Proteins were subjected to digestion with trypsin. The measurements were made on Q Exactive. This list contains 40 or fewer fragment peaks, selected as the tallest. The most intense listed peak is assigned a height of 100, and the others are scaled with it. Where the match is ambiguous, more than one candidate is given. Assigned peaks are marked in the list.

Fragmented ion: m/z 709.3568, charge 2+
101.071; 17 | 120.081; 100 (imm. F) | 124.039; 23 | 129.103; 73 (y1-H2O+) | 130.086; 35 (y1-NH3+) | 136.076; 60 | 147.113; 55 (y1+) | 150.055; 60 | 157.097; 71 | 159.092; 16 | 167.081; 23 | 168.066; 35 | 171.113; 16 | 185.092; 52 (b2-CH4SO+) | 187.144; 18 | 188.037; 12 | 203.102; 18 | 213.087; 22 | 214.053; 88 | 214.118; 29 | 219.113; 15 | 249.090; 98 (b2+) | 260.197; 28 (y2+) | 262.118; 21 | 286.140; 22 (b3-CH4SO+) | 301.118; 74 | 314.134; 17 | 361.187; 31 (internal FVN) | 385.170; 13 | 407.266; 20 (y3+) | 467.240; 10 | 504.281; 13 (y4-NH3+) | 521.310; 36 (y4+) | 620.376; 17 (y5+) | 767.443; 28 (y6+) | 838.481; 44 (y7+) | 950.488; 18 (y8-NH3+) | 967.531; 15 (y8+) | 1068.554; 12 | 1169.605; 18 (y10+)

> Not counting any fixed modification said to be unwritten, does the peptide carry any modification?
Yes, the peptide has oxidation on M2.

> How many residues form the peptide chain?
It contains 12 residues.

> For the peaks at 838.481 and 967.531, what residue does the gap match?
Spacing 129.050 -> glutamate (E), residue mass 129.043.

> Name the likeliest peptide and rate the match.
TM[Oxidation]TTEAFVNFIK, 0.99

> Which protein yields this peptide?
Threonine--tRNA ligase (thrS, A0A0B7GZ01, Treponema phagedenis), residues 561 to 572.

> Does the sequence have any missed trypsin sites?
Zero missed sites.

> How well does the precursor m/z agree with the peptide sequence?
Theory gives m/z 709.3552; the error is then +2.2 ppm.